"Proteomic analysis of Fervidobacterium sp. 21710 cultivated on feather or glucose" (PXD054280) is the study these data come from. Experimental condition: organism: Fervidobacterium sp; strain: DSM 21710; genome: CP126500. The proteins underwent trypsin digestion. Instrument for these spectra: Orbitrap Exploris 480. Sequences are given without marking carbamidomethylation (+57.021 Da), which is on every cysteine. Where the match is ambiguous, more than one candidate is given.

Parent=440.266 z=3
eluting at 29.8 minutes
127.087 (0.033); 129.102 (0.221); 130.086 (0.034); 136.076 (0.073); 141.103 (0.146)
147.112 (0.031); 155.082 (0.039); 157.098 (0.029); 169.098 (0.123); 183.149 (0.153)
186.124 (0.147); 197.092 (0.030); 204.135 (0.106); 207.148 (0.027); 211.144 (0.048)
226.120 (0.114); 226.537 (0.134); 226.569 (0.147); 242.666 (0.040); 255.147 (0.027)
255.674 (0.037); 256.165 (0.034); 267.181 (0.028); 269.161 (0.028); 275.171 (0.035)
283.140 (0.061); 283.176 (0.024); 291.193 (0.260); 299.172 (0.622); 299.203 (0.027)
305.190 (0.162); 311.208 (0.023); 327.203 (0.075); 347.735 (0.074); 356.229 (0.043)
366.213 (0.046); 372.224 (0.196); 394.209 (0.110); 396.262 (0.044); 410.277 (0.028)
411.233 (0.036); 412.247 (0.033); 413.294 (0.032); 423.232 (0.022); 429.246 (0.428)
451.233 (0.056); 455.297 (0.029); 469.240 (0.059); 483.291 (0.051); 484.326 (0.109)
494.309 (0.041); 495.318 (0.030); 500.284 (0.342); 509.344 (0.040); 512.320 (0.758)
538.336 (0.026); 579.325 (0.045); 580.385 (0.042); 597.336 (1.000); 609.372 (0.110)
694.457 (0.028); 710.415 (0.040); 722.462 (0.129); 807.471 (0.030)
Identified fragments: 147.112 [y1+ +K], 204.135 [y2+ +G], 275.171 [y3+ +A], 372.224 [y4+ +P], 429.246 [y5+ +G], 500.284 [y6+ +A], 597.336 [y7+ +P], 299.172 [y7++], 710.415 [y8+ +L], 807.471 [y9+ +P], 186.124 [b2+ +GK], 512.320 [b6+], 609.372 [b7+ +P], 305.190 [b7++], 722.462 [b8+ +L], 129.102 [y1-H2O+], 130.086 [y1-NH3+], 169.098 [b2-NH3+], 267.181 [b3-H2O+], 494.309 [b6-H2O+], 484.326 [a6+], 694.457 [a8+], 127.087 [internal GP-CO], 155.082 [internal GP], 157.098 [internal VG], 183.149 [internal PL-CO], 211.144 [internal PL], 226.120 [internal PAG], 256.165 [internal VGV], 283.140 [internal GPAG], 327.203 [internal VGVA], 394.209 [internal PAGPA], 451.233 [internal PAGPAG]
What it could be:
1. GKVGVAPLPAGPAGK - 99%
Mods: none | Elemental formula: C60H103N17O16 | Theoretical neutral mass: 1317.7769 Da | Explained intensity: 76% | Bond coverage: 10 of 14 | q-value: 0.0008 | Neutral mass: 1317.776 Da | Order not shown by the fragments: G1-K2, V3-A6